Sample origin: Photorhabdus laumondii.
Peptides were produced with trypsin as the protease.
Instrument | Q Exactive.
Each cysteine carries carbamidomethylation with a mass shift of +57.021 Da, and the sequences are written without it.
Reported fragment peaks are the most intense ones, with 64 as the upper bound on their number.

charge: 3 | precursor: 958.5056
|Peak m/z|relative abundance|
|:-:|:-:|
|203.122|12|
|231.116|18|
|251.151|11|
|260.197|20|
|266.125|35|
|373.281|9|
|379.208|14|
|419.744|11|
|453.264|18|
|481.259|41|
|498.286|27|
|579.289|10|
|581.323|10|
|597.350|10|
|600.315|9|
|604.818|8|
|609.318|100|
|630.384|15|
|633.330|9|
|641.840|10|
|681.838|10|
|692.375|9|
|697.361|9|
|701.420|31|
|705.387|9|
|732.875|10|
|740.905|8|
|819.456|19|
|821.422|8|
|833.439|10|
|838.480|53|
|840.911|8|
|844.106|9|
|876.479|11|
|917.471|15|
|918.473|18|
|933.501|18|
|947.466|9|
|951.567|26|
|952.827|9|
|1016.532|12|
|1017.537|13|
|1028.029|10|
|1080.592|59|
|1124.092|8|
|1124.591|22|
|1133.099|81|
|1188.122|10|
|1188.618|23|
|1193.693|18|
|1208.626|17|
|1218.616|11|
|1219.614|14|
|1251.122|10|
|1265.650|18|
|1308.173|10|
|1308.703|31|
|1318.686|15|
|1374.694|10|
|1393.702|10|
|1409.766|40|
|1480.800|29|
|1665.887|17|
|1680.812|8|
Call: VMIHQPLGGFQGQATDIEIHAQEILK
Certainty: 99%
Mods: none
Elemental formula: C128H205N35O38S
Monoisotopic mass: 2872.4905 Da
Mass error: +1.5 ppm
Intensity explained: 76%
Backbone bonds with an ion: 18 of 25
Protein: ATP-dependent Clp protease proteolytic subunit (clpP, Q7N0L3)
Taxon: Photorhabdus laumondii
Precursor neutral mass: 2872.495 Da
Residues whose order the peaks leave open: V1-M2, P6-L7, F10-Q11, T15-D16, I17-E18, Q22-E23, L25-K26
Ions assigned: y2 260.197, y3 373.281, y5 630.384, y6 701.420, y7 838.480, y7²⁺ 419.744, y8 951.567, y10 1193.693, y10²⁺ 597.350, y12 1409.766, y12²⁺ 705.387, y13 1480.800, y13²⁺ 740.905, y15 1665.887, y15²⁺ 833.439, y19²⁺ 1028.029, y21²⁺ 1133.099, y23³⁺ 844.106, b2 231.116, b4 481.259, b5 609.318, b7 819.456, b8 876.479, b9 933.501, b11 1208.626, b11²⁺ 604.818, b12 1265.650, b12²⁺ 633.330, b13 1393.702, b13²⁺ 697.361, b14²⁺ 732.875, b16 1680.812, b16²⁺ 840.911, b23²⁺ 1251.122, y21-H2O²⁺ 1124.092, y21-NH3²⁺ 1124.591, y22-H2O²⁺ 1188.122, y22-NH3²⁺ 1188.618, a2 203.122, a4 453.264, a5 581.323, precursor-NH3³⁺ 952.827, IH internal 251.151, HQ internal 266.125, IHQ internal 379.208, PLGGFQ internal 600.315